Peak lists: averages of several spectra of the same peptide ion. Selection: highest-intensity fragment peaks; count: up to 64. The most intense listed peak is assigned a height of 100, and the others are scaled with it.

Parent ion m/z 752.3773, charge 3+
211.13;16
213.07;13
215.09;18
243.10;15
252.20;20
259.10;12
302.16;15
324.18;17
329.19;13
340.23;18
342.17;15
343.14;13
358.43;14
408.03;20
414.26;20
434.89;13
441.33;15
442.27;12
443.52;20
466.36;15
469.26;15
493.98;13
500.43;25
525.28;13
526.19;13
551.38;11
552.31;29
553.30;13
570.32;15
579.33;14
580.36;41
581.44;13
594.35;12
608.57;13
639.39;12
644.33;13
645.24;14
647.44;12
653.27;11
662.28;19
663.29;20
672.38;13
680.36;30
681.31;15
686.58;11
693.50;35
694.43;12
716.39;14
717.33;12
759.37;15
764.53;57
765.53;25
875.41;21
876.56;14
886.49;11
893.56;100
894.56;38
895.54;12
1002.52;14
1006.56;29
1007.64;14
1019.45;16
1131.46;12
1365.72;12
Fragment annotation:
y6 693.50
y7 764.53
y8 893.56
y9 1006.56
y12 1365.72
b2 302.16
b4 579.33
b5 680.36
b8 1019.45
b5-18 662.28
b5-17 663.29
b6-18 759.37
b5 isotope 681.31
y6 isotope 694.43
y7 isotope 765.53
y8 isotope 894.56
y9 isotope 1007.64
Call: WDYNTPIEETLEAL(+6)NDVVK
Probability correct: 99%
Calculated monoisotopic mass: 2254.1101 Da; Intensity explained: 39%; Bonds covered: 9 of 18; Source protein: 1-deoxyxylulose-5-phosphate synthase YajO (yajO, P77735); Species: Escherichia coli; Stretches of unproven order: W1-D2, Y3-N4, P6-I7, E9-T10, L14-K19

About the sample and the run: The biological material was derived from Escherichia coli. How were the ions fragmented? By HCD. Low-resolution MS/MS; allow 0.5 m/z on fragment masses.